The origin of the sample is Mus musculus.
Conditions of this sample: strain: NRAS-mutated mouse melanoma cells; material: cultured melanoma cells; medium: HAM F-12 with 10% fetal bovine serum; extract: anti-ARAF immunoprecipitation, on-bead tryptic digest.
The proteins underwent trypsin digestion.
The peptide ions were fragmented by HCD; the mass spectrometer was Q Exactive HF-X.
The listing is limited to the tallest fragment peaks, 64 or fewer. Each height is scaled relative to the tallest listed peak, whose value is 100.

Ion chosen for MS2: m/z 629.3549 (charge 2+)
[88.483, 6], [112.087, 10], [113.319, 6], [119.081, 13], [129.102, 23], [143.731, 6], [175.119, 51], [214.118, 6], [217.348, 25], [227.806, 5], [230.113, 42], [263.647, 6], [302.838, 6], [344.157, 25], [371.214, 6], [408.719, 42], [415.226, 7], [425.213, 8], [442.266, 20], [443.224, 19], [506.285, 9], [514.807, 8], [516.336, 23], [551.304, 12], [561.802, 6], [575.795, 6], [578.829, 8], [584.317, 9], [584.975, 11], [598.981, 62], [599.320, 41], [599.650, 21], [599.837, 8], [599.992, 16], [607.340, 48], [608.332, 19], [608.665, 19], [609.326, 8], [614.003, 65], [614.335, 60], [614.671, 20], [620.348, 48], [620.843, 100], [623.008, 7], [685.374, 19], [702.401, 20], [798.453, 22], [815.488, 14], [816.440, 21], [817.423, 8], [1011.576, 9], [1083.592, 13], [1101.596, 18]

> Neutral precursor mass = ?
Result 1256.695 Da; calc: (m/z − 1.00728) × 2.

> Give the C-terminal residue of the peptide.
Residue: arginine (R).

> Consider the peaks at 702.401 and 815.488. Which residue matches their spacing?
The difference is 113.087, which corresponds to leucine or isoleucine (L/I), residue mass 113.084.

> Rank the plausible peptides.
TQNVLGEKGRR (99%)

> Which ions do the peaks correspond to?
immonium R-17 112.087, y1 175.119, internal NV 214.118, b2 230.113, b3 344.157, y3-17 371.214, a4 415.226, b4-18 425.213, b4 443.224, y9-17^2 506.285, y9^2 514.807, y4 516.336, y10^2 578.829, precursor-18^2 620.348, precursor-17^2 620.843, y6-17 685.374, y6 702.401, y7-17 798.453, y7 815.488, y9-17 1011.576, b10 1083.592

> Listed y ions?
y1, y4, y6, y7, y9 and y10.